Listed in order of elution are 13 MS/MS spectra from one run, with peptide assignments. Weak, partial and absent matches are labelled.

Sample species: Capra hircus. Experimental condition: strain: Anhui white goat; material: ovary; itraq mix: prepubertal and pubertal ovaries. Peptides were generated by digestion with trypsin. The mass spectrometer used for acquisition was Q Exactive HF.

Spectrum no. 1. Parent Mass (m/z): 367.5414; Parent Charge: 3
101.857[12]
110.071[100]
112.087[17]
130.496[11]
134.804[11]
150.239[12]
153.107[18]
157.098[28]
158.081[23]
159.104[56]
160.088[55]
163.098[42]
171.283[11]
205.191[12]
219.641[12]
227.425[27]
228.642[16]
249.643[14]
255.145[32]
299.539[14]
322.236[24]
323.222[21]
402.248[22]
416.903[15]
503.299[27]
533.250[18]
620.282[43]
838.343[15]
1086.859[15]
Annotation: nothing assigned
Proposed sequence: no confident match

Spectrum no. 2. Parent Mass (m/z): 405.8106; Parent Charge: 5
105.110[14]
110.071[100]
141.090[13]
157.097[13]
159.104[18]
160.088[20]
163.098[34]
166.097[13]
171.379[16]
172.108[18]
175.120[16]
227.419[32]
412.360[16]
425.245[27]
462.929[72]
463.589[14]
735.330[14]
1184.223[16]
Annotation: nothing assigned
Proposed sequence: no peptide assigned

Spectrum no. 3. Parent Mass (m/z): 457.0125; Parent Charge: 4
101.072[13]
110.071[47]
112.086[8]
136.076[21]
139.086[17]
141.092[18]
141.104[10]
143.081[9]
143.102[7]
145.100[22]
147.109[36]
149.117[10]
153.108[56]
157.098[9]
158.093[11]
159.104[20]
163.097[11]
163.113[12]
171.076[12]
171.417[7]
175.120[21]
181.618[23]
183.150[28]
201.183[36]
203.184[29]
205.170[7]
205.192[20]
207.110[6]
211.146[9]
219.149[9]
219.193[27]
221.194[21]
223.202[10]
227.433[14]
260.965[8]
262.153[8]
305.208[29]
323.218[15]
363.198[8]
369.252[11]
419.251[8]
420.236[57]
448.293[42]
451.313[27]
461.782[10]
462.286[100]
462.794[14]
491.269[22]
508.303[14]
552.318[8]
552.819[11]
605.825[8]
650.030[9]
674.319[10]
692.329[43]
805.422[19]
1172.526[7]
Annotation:
112.086	imm(R-NH3)
158.093	y1-NH3
175.120	y1
262.153	y2
363.198	y3
420.236	b1
462.286	b3 2+
491.269	b2
674.319	y8-H2O
692.329	y8
805.422	y9
Proposed sequence: [+304.2054]-DAK[+304.2054]PLGGSGATSR
Probability: 95%
Precursor mass error: -5.8 ppm; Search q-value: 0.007

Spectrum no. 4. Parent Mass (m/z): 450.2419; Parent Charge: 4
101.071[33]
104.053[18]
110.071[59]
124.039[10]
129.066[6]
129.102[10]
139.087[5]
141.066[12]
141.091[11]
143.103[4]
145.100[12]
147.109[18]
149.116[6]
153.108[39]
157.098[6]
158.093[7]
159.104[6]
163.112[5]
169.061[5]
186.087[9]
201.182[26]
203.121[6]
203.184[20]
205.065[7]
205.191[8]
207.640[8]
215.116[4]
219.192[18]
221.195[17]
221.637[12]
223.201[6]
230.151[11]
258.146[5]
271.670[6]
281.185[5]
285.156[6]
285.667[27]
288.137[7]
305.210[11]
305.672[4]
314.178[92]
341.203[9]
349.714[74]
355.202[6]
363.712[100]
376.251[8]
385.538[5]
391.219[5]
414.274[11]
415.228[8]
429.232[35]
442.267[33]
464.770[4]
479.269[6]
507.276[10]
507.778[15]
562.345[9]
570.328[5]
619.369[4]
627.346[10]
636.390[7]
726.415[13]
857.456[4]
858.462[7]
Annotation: nothing assigned
Proposed sequence: no confident match

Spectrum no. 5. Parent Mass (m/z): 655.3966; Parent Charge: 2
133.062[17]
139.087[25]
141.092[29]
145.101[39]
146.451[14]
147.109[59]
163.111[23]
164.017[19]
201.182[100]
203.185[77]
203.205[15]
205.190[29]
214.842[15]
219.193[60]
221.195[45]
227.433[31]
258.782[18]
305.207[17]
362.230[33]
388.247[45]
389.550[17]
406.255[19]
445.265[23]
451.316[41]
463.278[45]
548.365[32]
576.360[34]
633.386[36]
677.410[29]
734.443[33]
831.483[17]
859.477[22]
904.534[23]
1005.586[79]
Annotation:
445.265	b2-H2O
451.316	y1
463.278	b2
548.365	y2
576.360	b3
633.386	b4
677.410	y3
831.483	a6
859.477	b6
Proposed sequence: [+304.2054]-SALGEPK[+304.2054]
Probability: 75%

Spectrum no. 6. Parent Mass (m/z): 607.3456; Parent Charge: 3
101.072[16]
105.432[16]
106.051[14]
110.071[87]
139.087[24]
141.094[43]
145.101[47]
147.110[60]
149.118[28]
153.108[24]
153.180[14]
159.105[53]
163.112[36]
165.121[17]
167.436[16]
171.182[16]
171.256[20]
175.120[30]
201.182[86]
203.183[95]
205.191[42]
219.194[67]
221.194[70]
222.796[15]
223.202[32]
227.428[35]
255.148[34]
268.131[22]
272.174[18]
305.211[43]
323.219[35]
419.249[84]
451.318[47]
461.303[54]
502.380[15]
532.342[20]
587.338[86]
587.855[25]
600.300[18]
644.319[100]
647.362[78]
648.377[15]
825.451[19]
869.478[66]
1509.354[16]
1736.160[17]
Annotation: nothing assigned
Proposed sequence: not identified

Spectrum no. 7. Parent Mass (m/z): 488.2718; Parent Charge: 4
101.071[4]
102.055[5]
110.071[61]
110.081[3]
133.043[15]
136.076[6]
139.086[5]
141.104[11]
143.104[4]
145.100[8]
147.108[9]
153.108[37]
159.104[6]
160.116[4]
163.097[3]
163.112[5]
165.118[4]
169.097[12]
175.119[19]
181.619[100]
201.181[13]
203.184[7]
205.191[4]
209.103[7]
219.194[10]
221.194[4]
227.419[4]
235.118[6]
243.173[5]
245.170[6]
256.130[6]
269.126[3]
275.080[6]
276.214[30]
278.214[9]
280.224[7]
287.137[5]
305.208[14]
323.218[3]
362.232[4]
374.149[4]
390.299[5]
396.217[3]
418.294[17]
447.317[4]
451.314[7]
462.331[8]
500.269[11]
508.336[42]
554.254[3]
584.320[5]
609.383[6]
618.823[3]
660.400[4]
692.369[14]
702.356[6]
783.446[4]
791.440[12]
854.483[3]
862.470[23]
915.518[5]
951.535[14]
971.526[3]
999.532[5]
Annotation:
101.071	imm(Q)
102.055	imm(E)
110.071	imm(H)
175.119	y1
362.232	b1
500.269	b6 2+
862.470	b5
999.532	b6
Proposed sequence: [+304.2054]-GRQSEHDAK[+304.2054]TGR
Probability: 35%

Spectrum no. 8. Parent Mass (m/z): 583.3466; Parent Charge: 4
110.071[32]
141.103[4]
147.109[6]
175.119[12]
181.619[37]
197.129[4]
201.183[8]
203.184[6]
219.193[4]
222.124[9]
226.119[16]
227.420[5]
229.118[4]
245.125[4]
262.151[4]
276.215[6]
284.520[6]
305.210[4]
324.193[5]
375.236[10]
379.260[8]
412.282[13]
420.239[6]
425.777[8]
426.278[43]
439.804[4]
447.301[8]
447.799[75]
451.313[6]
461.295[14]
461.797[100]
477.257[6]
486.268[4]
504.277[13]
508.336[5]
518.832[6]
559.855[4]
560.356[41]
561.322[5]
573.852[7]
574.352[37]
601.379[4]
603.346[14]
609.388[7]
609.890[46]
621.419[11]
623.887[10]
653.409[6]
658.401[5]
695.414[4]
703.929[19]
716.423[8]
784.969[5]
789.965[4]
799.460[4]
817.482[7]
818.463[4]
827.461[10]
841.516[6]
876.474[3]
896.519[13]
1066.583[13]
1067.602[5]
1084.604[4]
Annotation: nothing assigned
Proposed sequence: no confident match

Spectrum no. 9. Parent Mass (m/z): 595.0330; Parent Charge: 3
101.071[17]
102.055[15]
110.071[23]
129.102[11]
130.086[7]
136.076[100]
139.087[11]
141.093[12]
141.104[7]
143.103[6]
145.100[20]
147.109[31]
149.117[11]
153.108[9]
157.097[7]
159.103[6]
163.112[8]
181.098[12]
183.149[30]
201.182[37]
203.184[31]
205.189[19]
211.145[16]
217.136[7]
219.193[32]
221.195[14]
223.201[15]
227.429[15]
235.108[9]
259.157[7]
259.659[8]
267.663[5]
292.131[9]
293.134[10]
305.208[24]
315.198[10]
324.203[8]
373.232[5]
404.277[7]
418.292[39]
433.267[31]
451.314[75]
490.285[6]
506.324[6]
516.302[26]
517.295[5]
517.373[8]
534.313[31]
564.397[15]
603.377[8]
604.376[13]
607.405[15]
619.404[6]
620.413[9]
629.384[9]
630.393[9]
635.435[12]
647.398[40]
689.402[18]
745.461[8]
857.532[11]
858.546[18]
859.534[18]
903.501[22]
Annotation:
101.071	imm(Q)
136.076	imm(Y)
305.208	intact tag
433.267	b1
451.314	y1
506.324	a2
516.302	b2-H2O
534.313	b2
564.397	y2
619.404	a3
629.384	b3-H2O
635.435	y3
647.398	b3
857.532	b5
Proposed sequence: [+304.2054]-QTLPIYQALK[+304.2054]
Probability: 95%
Precursor mass error: -5.2 ppm; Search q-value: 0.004

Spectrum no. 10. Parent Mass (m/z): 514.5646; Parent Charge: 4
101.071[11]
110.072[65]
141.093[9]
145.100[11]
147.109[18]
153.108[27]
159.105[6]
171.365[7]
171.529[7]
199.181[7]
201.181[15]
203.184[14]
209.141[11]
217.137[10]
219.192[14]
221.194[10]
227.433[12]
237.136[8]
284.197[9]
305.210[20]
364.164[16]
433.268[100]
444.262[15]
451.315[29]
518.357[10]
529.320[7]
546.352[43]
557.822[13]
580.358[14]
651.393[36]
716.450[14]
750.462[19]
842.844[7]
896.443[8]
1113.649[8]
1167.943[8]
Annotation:
101.071	imm(Q)
110.072	imm(H)
284.197	int(LLG)
305.210	intact tag
433.268	b1
444.262	y5 2+
451.315	y1
518.357	a2
529.320	b2-NH3
546.352	b2
580.358	y2
651.393	y3
716.450	b4
750.462	y4
Proposed sequence: [+304.2054]-QLLGLLPEHVAEK[+304.2054]
Probability: 99%
Precursor mass error: -2.7 ppm; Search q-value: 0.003

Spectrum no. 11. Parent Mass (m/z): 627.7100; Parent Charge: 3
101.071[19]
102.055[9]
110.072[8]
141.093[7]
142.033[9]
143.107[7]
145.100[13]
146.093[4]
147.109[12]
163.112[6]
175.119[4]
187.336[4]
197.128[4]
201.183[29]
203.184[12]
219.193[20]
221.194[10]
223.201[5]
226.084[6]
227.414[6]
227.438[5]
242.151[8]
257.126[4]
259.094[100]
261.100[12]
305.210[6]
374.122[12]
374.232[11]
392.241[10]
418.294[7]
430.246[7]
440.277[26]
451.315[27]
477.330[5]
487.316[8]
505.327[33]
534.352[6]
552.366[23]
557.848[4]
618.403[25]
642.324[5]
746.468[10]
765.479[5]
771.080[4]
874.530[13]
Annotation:
101.071	imm(Q)
102.055	imm(E)
305.210	intact tag
374.232	y4-H2O 2+
392.241	b1
451.315	y1
477.330	a2
487.316	b2-H2O
505.327	b2
534.352	y2-H2O
552.366	y2
618.403	b3
746.468	b4
765.479	y4
874.530	b5
Proposed sequence: [+304.2054]-SLLQQLENVTK[+304.2054]
Probability: 98%
Precursor mass error: -5.9 ppm; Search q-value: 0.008

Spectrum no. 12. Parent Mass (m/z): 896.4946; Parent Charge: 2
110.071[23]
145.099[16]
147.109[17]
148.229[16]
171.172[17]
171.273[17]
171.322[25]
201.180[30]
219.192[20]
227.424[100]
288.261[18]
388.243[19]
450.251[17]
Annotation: nothing assigned
Proposed sequence: no reliable match

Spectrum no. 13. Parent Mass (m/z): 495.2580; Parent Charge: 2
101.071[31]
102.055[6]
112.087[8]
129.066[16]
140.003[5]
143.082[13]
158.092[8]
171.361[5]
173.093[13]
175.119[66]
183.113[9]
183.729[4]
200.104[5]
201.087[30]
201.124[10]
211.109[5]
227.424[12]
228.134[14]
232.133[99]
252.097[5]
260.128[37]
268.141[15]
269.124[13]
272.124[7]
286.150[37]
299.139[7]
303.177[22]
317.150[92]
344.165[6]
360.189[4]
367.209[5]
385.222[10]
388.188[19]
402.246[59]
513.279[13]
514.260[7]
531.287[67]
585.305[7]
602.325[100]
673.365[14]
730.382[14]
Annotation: nothing assigned
Proposed sequence: unknown